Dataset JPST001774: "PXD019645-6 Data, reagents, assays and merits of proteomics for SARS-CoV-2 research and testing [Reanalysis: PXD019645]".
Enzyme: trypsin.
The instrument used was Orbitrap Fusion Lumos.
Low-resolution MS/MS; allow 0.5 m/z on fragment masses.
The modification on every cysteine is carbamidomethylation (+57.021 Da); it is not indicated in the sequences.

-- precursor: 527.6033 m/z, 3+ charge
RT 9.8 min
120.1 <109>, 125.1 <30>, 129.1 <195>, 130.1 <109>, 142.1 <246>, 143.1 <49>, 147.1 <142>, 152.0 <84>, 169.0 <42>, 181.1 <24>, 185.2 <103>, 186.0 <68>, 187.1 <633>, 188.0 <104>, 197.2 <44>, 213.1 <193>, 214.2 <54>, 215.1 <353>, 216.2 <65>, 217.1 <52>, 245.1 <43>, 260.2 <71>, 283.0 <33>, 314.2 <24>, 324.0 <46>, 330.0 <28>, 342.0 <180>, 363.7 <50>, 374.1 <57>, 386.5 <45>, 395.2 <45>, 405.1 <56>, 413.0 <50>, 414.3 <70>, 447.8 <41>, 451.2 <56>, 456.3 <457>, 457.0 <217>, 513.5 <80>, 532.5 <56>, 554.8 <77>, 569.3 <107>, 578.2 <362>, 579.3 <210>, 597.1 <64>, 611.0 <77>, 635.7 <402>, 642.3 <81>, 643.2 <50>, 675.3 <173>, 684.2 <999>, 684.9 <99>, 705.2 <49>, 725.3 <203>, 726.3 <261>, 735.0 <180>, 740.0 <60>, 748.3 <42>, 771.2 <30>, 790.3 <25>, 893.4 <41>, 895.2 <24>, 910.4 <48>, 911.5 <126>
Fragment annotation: 684.2 = y12^2, 187.1 = a2, 635.7 = y11^2, 578.2 = y5, 215.1 = b2, 725.3 = y6, 129.1 = y1-18, 675.3 = y12-17^2 or y12-18^2, 147.1 = y1, 120.1 = Imm-F, 569.3 = y10-17^2 or y10-18^2, 260.2 = y2, 374.1 = y3, 910.4 = y8
Plausible peptides:
1. ITPDEDGKFGFNLK (prob. 0.99)
Modified residues: none
Precursor mass error: -0.1 ppm
Backbone bonds with an ion: 8 of 13
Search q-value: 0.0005
Measured neutral mass: 1579.788 Da
Order not fixed by the main ion series: I1-T2, D4-D6, G7-K8, G10-F11